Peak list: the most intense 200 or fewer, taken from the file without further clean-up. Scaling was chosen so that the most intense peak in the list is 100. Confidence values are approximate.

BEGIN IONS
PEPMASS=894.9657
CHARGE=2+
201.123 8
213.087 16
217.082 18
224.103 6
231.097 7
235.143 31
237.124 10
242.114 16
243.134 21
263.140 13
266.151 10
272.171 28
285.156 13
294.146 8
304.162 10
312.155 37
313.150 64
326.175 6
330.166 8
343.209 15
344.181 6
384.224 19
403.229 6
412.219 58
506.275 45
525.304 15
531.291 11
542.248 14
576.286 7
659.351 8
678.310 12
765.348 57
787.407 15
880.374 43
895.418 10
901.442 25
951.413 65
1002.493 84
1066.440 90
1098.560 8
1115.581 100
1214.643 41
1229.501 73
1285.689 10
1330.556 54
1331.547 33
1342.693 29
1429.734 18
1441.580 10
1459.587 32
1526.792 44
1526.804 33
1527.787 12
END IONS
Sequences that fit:
* YVPSGAVITNQQQVER (0.99)
Precursor error: +0.1 ppm; Protein match: Carboxysome assembly protein CcmM (ccmM, O30711); Stretches of unproven order: Y1-V2, E15-R16
Explained peaks:
ion	m/z
y2+	304.162
y3+	403.229
y4+	531.291
y5+	659.351
y6+	787.407
y7+	901.442
y8+	1002.493
y9+	1115.581
y10+	1214.643
y11+	1285.689
y12+	1342.693
y13+	1429.734
y14+	1526.792
b2+	263.140
y9-NH3+	1098.560
a2+	235.143
internal PSG-H2O	224.103
internal PSG	242.114
internal PSGA	313.150
internal PSGAV	412.219
internal PSGAVI	525.304
y14+ M+1	1527.787

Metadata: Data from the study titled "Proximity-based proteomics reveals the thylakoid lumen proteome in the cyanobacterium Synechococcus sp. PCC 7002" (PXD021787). Species in the dataset: Synechococcus sp. and Picosynechococcus sp. PCC 7002. Recorded for this sample: strain: PCC 7002; material: cells; medium: A+ medium, 37 °C, continuous light; treatment: biotin-phenol 2.5 mM 30 min then H2O2 10 mM 1 min (APEX2 labelling); extract: streptavidin enrichment of biotinylated proteins, on-bead trypsin digest. Digestion: trypsin. Acquisition instrument: Q Exactive HF-X. Peaks come from MaxQuant's processed lists, in which most multiply charged fragments are given as 1+.